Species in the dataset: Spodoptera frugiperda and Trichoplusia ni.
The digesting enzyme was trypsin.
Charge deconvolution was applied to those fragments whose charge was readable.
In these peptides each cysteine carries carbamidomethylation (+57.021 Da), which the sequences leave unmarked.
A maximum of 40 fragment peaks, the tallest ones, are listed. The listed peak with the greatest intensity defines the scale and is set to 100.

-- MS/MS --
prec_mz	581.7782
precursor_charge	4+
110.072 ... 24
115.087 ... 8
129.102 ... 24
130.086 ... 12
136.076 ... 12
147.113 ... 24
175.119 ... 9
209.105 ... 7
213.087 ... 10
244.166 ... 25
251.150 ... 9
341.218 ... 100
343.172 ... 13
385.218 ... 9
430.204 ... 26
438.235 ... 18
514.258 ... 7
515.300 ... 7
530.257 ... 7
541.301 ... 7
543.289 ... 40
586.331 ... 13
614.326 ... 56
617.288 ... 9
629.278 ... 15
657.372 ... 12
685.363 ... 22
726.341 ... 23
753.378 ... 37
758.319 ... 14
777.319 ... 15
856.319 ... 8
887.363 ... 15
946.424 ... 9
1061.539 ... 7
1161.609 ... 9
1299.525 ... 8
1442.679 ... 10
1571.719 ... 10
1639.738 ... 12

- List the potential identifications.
  RADSLAAPAHAHDEEPDAEPPK (very strong, 99%)

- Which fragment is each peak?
  341.22 -> y(3); 614.33 -> b(6); 543.29 -> b(5); 753.38 -> y(7); 430.20 -> b(4); 244.17 -> y(2); 147.11 -> y(1); 110.07 -> imm H; 129.10 -> y(1)-H2O; 685.36 -> b(7); 629.28 -> internal PAHAHD; 586.33 -> a(6); 343.17 -> b(3); 130.09 -> y(1)-NH3; 1639.74 -> y(15); 657.37 -> a(7); 1571.72 -> b(15); 1442.68 -> b(14); 213.09 -> internal PD; 1061.54 -> b(11); 209.11 -> internal AH; 541.30 -> y(5)

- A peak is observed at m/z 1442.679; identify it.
  The peak at m/z 1442.679 is b(14): the first 14 residues (RADSLAAPAHAHDE), charge 1+.

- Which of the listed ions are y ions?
  y1, y2, y3, y5, y7 and y15.

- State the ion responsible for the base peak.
  m/z 341.218 represents y(3), namely the last 3 residues (PPK), charge 1+.

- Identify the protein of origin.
  Protein transport protein sec16 (LOC118262578, A0A9R0EXU5, Spodoptera frugiperda), residues 1884 to 1905.